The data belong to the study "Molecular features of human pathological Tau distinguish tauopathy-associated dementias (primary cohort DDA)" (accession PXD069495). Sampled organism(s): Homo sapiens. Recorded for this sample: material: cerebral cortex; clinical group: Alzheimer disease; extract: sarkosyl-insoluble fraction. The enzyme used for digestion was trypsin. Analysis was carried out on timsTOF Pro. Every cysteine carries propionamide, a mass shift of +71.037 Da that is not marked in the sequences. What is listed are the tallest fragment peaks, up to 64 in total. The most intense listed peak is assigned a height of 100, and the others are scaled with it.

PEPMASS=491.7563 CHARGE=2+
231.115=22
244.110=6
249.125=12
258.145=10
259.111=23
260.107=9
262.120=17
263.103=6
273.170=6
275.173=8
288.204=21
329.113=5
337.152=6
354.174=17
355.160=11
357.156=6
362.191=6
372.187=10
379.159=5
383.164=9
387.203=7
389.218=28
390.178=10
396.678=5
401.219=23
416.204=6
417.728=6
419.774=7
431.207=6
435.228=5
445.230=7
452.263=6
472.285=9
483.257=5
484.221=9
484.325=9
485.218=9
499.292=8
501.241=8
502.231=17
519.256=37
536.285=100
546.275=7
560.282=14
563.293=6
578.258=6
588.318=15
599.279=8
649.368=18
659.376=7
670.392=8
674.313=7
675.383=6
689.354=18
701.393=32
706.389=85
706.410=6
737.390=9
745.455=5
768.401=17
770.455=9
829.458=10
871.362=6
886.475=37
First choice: EFGIFNQK (99%)
Formula: C46H67N11O13
Mass error: +6.2 ppm
Observed mass: 981.498 Da
Matched peaks:
231.115=22 (n/a)
244.110=6 (n/a)
249.125=12 (a2)
258.145=10 (y2-NH3)
259.111=23 (b2-H2O)
260.107=9 (n/a)
262.120=17 (n/a)
263.103=6 (n/a)
273.170=6 (n/a)
275.173=8 (y2)
288.204=21 (n/a)
329.113=5 (n/a)
337.152=6 (n/a)
354.174=17 (n/a)
355.160=11 (n/a)
357.156=6 (n/a)
362.191=6 (n/a)
372.187=10 (y3-NH3)
379.159=5 (n/a)
383.164=9 (n/a)
387.203=7 (n/a)
389.218=28 (y3)
390.178=10 (internal FNQ)
396.678=5 (n/a)
401.219=23 (n/a)
416.204=6 (n/a)
417.728=6 (n/a)
419.774=7 (n/a)
431.207=6 (n/a)
435.228=5 (n/a)
445.230=7 (n/a)
452.263=6 (n/a)
472.285=9 (n/a)
483.257=5 (n/a)
484.221=9 (n/a)
484.325=9 (n/a)
485.218=9 (n/a)
499.292=8 (n/a)
501.241=8 (n/a)
502.231=17 (n/a)
519.256=37 (y4-NH3)
536.285=100 (y4)
546.275=7 (n/a)
560.282=14 (n/a)
563.293=6 (n/a)
578.258=6 (n/a)
588.318=15 (n/a)
599.279=8 (n/a)
649.368=18 (y5)
659.376=7 (n/a)
670.392=8 (n/a)
674.313=7 (n/a)
675.383=6 (n/a)
689.354=18 (n/a)
701.393=32 (n/a)
706.389=85 (y6)
706.410=6 (n/a)
737.390=9 (n/a)
745.455=5 (n/a)
768.401=17 (n/a)
770.455=9 (n/a)
829.458=10 (n/a)
871.362=6 (n/a)
886.475=37 (n/a)